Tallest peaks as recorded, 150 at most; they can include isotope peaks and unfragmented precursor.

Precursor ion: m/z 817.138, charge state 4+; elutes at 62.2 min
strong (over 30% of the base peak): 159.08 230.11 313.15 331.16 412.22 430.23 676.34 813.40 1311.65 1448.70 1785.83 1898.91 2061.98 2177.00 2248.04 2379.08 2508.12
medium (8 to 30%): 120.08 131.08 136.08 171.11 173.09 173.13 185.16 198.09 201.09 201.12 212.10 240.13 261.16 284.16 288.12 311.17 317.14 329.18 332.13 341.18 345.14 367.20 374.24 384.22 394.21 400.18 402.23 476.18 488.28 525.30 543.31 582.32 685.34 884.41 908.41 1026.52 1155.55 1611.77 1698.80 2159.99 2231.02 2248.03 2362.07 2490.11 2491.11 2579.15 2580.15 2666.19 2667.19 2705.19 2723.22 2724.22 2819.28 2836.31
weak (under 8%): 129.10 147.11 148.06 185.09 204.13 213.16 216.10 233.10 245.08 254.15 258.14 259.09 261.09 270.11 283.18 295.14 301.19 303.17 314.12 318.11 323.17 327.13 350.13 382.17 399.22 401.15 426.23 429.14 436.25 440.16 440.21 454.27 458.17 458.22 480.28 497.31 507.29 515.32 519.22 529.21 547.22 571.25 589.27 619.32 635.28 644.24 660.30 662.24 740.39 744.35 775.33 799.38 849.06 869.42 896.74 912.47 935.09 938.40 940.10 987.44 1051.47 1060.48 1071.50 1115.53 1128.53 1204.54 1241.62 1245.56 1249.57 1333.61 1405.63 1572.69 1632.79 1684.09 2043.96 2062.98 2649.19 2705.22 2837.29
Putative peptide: TGATVIGSAEMADYLSSYHGVENVHGMNIGGK
Certainty: confident
Other possibilities: none found
Elemental formula: C139H217N39O48S2; Calculated monoisotopic mass: 3264.5180 Da; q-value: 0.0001; Protein: UPF0173 metal-dependent hydrolase SAV1707 (SAV1707, P67325); Location: 64-95; Residues the ladder does not order: T1-G2, G20-V21
Assigned peaks:
129.10 → y1-H2O
131.08 → y3(2+)
136.08 → imm. Y
147.11 → y1
159.08 → b2
171.11 → int(IG)
173.09 → int(AT)
173.13 → int(TV-CO)
185.16 → int(VI-CO)
198.09 → int(GSA-H2O)
201.09 → int(AE)
201.12 → int(TV)
204.13 → y2
212.10 → b3-H2O
213.16 → int(VI)
216.10 → int(GSA)
230.11 → b3
233.10 → int(EM-CO)
240.13 → int(IGS-H2O)
258.14 → int(IGS)
261.09 → int(EM)
261.16 → y3
270.11 → int(SAE-H2O)
288.12 → int(SAE)
303.17 → a4
313.15 → b4-H2O
314.12 → int(AEM-H2O)
318.11 → int(MAD)
329.18 → int(GATV)
331.16 → b4
332.13 → int(AEM)
345.14 → int(GSAE)
350.13 → int(ADY)
374.24 → y4
400.18 → int(GVEN)
402.23 → a5
412.22 → b5-H2O
430.23 → b5
488.28 → y5
515.32 → a6
525.30 → b6-H2O
543.31 → b6
582.32 → b7-H2O
619.32 → y6
676.34 → y7
740.39 → b9-H2O
813.40 → y8
884.41 → y17-H2O(2+)
908.41 → y26(3+)
912.47 → y9
1026.52 → y10
1071.50 → b12-H2O
1115.53 → y21-H2O(2+)
1155.55 → y11
1204.54 → b13
1245.56 → y23-H2O(2+)
1311.65 → y13
1333.61 → y25(2+)
1448.70 → y14
1611.77 → y15
1698.80 → y16
1785.83 → y17
1898.91 → y18
2043.96 → y19-H2O
2061.98 → y19
2062.98 → y19 iso1
2159.99 → y20-NH3
2177.00 → y20
2231.02 → y21-NH3
2248.04 → y21
2362.07 → y22-NH3
2379.08 → y22
2490.11 → y23-H2O
2491.11 → y23-H2O iso1
2508.12 → y23
2579.15 → y24
2580.15 → y24 iso1
2649.19 → y25-NH3
2666.19 → y25
2667.19 → y25 iso1
2705.19 → y26-H2O
2723.22 → y26
2724.22 → y26 iso1
2819.28 → y27-NH3
2836.31 → y27
2837.29 → y27 iso1

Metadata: Species of origin: Staphylococcus aureus. Sample details: extract: insoluble protein fraction, trypsin digest. Digestion of the proteins employed trypsin. Instrument | Q Exactive.